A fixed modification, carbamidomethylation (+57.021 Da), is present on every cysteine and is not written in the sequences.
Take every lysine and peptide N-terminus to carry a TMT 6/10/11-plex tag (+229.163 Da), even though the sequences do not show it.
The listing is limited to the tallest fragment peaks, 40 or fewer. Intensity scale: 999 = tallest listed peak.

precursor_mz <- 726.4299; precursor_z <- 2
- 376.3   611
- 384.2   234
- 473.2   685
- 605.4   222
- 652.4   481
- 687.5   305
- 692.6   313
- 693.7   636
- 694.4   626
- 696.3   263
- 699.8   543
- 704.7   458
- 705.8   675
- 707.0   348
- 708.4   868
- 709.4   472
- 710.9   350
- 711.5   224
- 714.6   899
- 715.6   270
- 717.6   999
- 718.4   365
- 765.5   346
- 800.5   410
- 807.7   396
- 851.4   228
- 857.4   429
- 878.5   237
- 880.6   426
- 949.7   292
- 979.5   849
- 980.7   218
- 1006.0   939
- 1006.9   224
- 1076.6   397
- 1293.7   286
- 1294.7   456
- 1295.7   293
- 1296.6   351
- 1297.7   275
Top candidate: GADTILFEK
P(correct): 99%
Mass error: +1.0 ppm
Explained intensity: 31%
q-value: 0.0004
Protein match: Probable phospholipid-transporting ATPase IM (ATP8B4, Q8TF62)
Precursor neutral mass: 1450.845 Da
Order not shown by the fragments: G1-D3, F7-E8
Identified fragments:
* 717.6 = precursor-H2O(2+)
* 979.5 = y6
* 473.2 = b3
* 376.3 = y1
* 652.4 = y3
* 800.5 = b6
* 1076.6 = b8
* 765.5 = y4
* 687.5 = b5
* 878.5 = y5
* 980.7 = y6+i

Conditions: The material is from Homo sapiens. OCI-AML3 cells treated with inhibitors and metabolically labelled with 17-octadecynoic acid (17-ODYA); click-chemistry enrichment of palmitoylated proteins, digestion, likely isobaric multiplexing; Orbitrap Fusion/Fusion Lumos LC-MS/MS. Proteolysis: trypsin. These are CID spectra. Fragment tolerance: 0.5 m/z.